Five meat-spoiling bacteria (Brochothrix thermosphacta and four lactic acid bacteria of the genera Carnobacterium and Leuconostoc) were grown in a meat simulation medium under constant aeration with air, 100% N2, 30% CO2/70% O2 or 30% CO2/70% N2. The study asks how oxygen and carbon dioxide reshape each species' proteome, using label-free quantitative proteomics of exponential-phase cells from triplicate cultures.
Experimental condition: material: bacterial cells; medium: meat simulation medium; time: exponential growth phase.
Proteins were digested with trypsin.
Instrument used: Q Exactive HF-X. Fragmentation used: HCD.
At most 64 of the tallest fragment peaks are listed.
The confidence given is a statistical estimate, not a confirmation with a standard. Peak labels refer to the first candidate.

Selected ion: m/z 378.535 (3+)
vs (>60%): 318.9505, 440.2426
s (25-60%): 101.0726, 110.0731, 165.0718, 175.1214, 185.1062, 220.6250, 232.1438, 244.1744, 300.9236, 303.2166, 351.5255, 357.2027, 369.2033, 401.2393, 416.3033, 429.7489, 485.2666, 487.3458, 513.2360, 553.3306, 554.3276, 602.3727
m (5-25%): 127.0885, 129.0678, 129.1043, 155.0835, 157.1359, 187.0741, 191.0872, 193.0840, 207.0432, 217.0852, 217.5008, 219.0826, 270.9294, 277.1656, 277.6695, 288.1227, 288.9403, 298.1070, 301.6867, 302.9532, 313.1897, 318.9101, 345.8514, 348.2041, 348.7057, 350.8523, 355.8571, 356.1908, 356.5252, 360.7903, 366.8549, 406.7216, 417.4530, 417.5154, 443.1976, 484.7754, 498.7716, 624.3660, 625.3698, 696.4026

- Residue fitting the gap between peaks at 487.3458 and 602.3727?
  The separation is 115.0269, consistent with aspartate (D) at residue mass 115.0269.

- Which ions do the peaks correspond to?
  101.07 -> Imm-Q | 175.12 -> y1 | 244.17 -> y4++ | 301.69 -> y5++ | 303.22 -> y2 | 357.20 -> y6-NH3++ | 401.24 -> y7++ | 416.30 -> y3 | 429.75 -> y8++ | 484.78 -> y9-H2O++ | 485.27 -> y9-NH3++ | 487.35 -> y4 | 602.37 -> y5

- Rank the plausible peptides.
  M(ox)QGAQDALKR (confidence 0.99)
Looks chimeric with: M(ox)ATDAAIAHGR [z=3] - 219.08 -> b2 | 232.14 -> y2 | 369.20 -> y3 | 440.24 -> y4 | 553.33 -> y5 | 624.37 -> y6